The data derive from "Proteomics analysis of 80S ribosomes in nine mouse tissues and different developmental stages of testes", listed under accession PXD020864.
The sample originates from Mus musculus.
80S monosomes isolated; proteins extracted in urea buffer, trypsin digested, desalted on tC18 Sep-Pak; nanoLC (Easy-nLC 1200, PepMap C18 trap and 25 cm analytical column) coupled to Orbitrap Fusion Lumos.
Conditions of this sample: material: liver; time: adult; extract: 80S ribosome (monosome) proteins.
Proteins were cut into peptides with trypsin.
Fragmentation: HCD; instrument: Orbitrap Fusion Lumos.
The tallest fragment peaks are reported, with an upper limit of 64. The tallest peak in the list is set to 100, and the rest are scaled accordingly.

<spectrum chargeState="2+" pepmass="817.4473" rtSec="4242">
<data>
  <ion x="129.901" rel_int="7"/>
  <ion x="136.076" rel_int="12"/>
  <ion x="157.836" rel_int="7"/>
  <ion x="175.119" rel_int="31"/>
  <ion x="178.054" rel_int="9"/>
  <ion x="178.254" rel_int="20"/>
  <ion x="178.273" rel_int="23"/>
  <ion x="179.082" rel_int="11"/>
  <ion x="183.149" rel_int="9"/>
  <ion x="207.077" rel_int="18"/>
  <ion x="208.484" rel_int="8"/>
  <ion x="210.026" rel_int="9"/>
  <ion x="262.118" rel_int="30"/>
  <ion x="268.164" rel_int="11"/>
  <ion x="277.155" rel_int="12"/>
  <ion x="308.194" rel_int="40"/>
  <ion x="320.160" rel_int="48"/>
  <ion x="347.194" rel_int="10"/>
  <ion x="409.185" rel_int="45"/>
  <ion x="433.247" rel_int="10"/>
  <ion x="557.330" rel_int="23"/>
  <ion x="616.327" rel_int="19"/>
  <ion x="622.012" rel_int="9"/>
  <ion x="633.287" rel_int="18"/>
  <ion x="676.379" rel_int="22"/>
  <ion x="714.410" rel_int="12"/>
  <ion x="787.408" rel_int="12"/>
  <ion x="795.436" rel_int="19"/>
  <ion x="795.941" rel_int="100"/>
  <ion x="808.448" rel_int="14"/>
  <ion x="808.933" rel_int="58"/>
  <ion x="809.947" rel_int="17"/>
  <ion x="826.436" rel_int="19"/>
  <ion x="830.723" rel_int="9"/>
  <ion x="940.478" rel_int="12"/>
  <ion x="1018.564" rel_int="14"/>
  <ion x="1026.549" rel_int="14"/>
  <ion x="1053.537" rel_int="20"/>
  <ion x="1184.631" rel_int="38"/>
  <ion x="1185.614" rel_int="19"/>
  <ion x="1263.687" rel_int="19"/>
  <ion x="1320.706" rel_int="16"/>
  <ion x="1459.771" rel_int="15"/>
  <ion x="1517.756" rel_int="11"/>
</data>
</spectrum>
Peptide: (+43.01)-YLLGTSLARPC(+57.02)IAR (prob. 0.40)
Fragment ions:
Imm-Y	136.076
y1	175.119
a1	179.082
b1	207.077
b2	320.160
b3	433.247
y5	616.327
y13^2	714.410
precursor-18^2	808.448
precursor-17^2	808.933
y7-17	826.436
b9	1018.564
y9-17	1026.549
y11-17	1184.631
b13	1459.771